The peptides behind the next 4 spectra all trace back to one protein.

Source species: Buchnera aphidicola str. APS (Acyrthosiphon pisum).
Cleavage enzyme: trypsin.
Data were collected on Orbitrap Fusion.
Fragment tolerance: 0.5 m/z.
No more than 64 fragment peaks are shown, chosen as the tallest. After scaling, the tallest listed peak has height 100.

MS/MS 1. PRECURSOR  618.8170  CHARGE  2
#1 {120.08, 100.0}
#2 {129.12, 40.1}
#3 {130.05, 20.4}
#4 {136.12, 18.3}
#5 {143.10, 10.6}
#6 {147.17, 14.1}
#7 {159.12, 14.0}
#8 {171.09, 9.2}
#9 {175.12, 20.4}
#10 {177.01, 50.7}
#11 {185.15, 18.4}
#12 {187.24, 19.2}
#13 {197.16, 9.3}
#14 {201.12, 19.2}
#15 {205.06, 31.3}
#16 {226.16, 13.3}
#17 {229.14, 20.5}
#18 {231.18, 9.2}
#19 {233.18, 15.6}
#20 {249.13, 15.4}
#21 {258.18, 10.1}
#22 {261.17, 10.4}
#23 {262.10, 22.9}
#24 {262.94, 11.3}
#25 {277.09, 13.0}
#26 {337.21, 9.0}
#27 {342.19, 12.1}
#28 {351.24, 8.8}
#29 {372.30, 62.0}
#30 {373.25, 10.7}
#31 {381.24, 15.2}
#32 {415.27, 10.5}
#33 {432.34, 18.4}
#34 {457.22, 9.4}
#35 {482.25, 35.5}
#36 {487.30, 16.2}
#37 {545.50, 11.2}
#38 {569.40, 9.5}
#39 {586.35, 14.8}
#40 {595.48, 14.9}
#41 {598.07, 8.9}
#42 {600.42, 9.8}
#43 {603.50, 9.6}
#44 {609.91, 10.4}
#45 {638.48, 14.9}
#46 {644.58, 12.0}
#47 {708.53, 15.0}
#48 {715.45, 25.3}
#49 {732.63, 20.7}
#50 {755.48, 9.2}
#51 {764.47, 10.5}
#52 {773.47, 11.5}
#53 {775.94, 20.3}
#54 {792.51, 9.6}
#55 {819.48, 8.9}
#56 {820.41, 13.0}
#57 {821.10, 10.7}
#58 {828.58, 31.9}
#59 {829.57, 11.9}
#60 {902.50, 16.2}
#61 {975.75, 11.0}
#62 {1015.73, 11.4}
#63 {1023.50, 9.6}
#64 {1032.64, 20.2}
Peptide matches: {"GFGFLEVDPQK": "99%"}
Ion assignments:
ion	m/z
immonium F	120.08
y3	372.30
a2	177.01
y1-H2O	129.12
y7	828.58
b2	205.06
y6	715.45
b3	262.10
y9	1032.64
b2-H2O	187.24
y4	487.30
a4	381.24
y5	586.35
y1	147.17
y7 isotope	829.57
y3 isotope	373.25
precursor-H2O 2+	609.91
y2-NH3	258.18
y5-NH3	569.40

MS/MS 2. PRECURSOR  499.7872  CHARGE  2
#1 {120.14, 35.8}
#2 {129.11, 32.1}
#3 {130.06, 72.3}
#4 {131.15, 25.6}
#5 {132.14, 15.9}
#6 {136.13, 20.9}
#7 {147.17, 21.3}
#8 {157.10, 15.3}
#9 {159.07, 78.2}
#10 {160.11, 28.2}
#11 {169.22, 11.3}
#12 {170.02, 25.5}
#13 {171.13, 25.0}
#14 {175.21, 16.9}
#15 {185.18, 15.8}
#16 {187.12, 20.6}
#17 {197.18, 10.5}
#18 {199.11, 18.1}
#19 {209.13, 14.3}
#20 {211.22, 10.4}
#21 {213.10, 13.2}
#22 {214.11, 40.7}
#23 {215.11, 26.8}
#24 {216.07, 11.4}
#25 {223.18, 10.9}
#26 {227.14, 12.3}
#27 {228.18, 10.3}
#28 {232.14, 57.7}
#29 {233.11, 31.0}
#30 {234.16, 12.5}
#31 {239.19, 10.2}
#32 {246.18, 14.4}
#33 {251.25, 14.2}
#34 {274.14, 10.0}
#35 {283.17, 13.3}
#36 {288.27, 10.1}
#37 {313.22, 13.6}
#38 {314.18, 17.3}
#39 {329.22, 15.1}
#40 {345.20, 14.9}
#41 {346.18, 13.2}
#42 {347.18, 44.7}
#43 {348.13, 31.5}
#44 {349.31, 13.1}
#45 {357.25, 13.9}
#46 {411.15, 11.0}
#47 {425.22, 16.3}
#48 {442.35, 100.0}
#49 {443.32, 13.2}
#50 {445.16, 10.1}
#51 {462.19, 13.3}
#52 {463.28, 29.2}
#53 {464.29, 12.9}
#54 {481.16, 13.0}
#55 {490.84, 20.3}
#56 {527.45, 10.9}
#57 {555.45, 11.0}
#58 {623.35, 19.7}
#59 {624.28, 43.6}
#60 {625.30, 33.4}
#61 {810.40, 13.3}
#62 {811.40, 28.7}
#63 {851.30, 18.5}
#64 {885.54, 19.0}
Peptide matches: {"IGSWIPPTK": "85%", "IGWSIPPTK": "10%"}
Ion assignments (first sequence):
ion	m/z
y4	442.35
immonium W	159.07
y1-H2O	129.11
y1	147.17
precursor-H2O 2+	490.84
y8	885.54
y3	345.20
y4 isotope	443.32
y5	555.45

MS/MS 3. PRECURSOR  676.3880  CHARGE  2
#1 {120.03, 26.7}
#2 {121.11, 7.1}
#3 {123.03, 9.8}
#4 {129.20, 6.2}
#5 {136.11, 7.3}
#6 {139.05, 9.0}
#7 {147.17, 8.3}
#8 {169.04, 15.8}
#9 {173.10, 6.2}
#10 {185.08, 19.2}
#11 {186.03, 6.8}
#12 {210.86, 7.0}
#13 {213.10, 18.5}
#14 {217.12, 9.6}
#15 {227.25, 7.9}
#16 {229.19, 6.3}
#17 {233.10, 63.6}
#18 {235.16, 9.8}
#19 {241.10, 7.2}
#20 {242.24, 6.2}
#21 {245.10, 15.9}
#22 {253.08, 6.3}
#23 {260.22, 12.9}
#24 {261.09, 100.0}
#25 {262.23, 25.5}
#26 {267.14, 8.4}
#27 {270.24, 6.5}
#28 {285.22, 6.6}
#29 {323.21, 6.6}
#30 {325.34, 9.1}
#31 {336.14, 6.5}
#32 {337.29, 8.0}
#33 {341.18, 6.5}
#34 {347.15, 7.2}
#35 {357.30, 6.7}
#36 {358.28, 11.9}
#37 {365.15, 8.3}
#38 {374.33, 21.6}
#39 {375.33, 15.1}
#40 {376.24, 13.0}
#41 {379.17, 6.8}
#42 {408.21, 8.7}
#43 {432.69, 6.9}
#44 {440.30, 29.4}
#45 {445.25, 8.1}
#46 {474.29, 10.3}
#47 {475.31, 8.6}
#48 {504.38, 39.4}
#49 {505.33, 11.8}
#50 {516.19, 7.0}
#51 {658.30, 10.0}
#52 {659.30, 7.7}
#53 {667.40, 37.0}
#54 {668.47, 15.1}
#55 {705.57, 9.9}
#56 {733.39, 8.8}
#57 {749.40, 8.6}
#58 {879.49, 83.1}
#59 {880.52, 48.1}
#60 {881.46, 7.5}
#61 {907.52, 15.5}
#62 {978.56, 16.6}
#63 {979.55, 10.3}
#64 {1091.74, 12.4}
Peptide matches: {"LFIVPDYPFLK": "99%"}
Ion assignments:
ion	m/z
b2	261.09
y7	879.49
a2	233.10
y7 isotope	880.52
y4	504.38
y7 2+	440.30
immonium F	120.03
b3	374.33
y8	978.56
y2	260.22
y9	1091.74
y4 isotope	505.33
y8 isotope	979.55
y1	147.17
a4	445.25
immonium Y	136.11
y1-H2O	129.20

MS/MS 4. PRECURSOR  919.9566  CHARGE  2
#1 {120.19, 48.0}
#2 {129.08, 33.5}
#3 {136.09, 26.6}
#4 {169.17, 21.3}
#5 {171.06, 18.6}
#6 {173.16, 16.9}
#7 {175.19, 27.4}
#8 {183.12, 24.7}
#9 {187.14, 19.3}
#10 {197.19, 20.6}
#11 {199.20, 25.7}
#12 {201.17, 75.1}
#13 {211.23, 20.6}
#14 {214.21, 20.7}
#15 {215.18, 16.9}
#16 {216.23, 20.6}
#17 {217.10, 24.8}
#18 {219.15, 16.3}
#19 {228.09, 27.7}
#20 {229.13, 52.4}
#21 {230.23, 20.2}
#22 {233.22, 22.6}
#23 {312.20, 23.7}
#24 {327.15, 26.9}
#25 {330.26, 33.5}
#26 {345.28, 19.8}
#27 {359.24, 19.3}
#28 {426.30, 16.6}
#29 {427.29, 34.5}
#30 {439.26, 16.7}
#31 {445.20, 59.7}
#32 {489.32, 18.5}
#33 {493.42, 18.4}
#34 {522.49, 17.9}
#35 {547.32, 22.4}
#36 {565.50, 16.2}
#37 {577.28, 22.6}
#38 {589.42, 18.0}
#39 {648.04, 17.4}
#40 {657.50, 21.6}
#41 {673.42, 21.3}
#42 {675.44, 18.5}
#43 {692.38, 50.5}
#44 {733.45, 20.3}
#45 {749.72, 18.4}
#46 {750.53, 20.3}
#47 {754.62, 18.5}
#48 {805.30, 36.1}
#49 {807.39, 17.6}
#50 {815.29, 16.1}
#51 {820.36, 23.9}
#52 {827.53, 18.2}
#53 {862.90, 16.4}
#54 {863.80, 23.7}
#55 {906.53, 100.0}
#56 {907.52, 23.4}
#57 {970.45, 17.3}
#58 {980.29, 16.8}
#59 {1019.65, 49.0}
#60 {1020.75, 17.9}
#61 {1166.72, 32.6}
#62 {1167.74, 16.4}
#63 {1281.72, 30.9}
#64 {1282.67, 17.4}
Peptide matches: {"DLTDLDFITIDNTNTK": "99%"}
Ion assignments:
ion	m/z
y8	906.53
a2	201.17
b4	445.20
b2	229.13
y6	692.38
y9	1019.65
immonium F	120.19
y7	805.30
b4-H2O	427.29
y1-H2O	129.08
b3	330.26
y10	1166.72
y11	1281.72
b7	820.36
b3-H2O	312.20
y8 isotope	907.52
y5	577.28
b6	673.42
b2-H2O	211.23
y3-NH3	345.28
y6-NH3	675.44
y9 isotope	1020.75
y11 isotope	1282.67
y10 isotope	1167.74

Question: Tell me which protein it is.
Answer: Exoribonuclease 2 (rnb, P57354).

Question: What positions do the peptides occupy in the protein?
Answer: GFGFLEVDPQK (32-42), LFIVPDYPFLK (97-107), DLTDLDFITIDNTNTK (192-207), IGSWIPPTK (324-332).

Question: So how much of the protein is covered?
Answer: Residues covered: 47; residues in the protein: 649; coverage: 7%.